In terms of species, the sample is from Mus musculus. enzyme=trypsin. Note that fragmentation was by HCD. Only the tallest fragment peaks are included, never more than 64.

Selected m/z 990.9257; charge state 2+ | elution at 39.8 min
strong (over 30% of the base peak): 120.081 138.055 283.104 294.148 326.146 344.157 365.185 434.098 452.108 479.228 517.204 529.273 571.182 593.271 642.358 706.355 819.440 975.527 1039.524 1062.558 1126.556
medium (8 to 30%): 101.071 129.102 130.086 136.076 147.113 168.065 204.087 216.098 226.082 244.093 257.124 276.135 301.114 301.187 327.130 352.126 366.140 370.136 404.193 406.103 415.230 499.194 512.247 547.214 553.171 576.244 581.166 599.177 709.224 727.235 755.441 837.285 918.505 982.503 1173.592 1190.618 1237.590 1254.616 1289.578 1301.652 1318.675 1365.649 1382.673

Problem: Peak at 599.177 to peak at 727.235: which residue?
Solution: With a residue mass of 128.059, glutamine (Q) matches the gap of 128.058.

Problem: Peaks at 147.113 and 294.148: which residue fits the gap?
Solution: The difference is 147.035, which corresponds to methionine (M) with oxidation, residue mass 147.035.

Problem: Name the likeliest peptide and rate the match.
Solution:
1. ENGC(+47.98)FQQSGYLLNNAM(+15.99)K (good, 90%)

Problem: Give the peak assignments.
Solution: 147.113 is y1; 294.148 is y2; 365.185 is y3; 479.228 is y4; 593.271 is y5; 706.355 is y6; 819.440 is y7; 982.503 is y8; 1039.524 is y9; 1126.556 is y10; 1254.616 is y11; 1382.673 is y12; 244.093 is b2; 301.114 is b3; 452.108 is b4; 599.177 is b5; 727.235 is b6; 129.102 is y1-18; 130.086 is y1-17; 301.187 is y3-64; 415.230 is y4-64; 529.273 is y5-64; 576.244 is y5-17; 642.358 is y6-64; 755.441 is y7-64; 918.505 is y8-64; 975.527 is y9-64; 1062.558 is y10-64; 1190.618 is y11-64; 1237.590 is y11-17; 1318.675 is y12-64; 1365.649 is y12-17; 226.082 is b2-18; 283.104 is b3-18; 434.098 is b4-18; 581.166 is b5-18; 709.224 is b6-18; 837.285 is b7-18; 216.098 is a2; 571.182 is a5; 257.124 is int(QQ); 276.135 is int(FQ); 326.146 is int(QQS-18); 344.157 is int(QQS); 404.193 is int(FQQ); 101.071 is Imm-Q; 120.081 is Imm-F; 136.076 is Imm-Y

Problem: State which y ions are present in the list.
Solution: y1, y2, y3, y4, y5, y6, y7, y8, y9, y10, y11 and y12.

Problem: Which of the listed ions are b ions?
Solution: b2, b3, b4, b5 and b6.

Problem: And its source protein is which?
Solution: Pregnancy zone protein (Pzp, Q61838), residues 1089 to 1105.